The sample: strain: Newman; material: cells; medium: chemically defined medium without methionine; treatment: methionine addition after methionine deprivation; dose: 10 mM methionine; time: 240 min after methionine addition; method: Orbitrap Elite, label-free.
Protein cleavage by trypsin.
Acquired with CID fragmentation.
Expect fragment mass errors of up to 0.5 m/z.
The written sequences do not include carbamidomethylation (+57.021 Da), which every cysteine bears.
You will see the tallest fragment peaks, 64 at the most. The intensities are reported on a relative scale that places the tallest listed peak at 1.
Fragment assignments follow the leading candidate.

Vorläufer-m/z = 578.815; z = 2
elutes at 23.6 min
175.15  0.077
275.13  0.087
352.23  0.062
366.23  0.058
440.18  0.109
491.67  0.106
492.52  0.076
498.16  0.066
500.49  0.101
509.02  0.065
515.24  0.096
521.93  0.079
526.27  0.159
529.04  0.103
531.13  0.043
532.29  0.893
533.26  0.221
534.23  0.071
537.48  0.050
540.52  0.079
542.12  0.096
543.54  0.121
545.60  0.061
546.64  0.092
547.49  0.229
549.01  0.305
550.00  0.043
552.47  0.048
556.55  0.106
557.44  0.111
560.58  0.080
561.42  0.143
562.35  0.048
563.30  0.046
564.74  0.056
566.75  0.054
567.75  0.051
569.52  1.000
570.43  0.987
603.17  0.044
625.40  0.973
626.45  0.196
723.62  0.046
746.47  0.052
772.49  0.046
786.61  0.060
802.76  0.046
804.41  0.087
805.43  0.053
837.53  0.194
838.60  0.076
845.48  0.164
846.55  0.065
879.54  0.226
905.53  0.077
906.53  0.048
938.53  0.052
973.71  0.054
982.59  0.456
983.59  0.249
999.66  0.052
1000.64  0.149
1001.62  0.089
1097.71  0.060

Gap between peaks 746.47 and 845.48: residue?
Difference 99.01, in line with valine (V) (residue mass 99.07).

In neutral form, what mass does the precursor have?
Neutral mass = 2 × (m/z − 1.00728) = 1155.615 Da.

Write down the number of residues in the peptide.
A total of 9 residues.

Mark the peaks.
y1 = 175.15, y5 = 625.40, y7 = 837.53, y8 = 1000.64, b4 = 532.29, b6 = 746.47, b7 = 845.48, b8 = 982.59, b4-NH3 = 515.24, parent-H2O(2+) = 569.52, b4 isotope = 533.26, y5 isotope = 626.45, y7 isotope = 838.60, b7 isotope = 846.55, y8 isotope = 1001.62

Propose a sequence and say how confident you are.
1) RYPDLTVHR (near certain, 99%)

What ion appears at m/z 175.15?
m/z 175.15 is assigned as y1, that is, the last residue (R), charge 1+.

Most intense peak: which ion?
m/z 569.52 = parent-H2O(2+); the whole peptide after loss of water.

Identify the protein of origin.
Ribonuclease R (rnr, A0A0H3KBL1), residues 565 to 573.

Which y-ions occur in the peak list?
y1, y5, y7 and y8.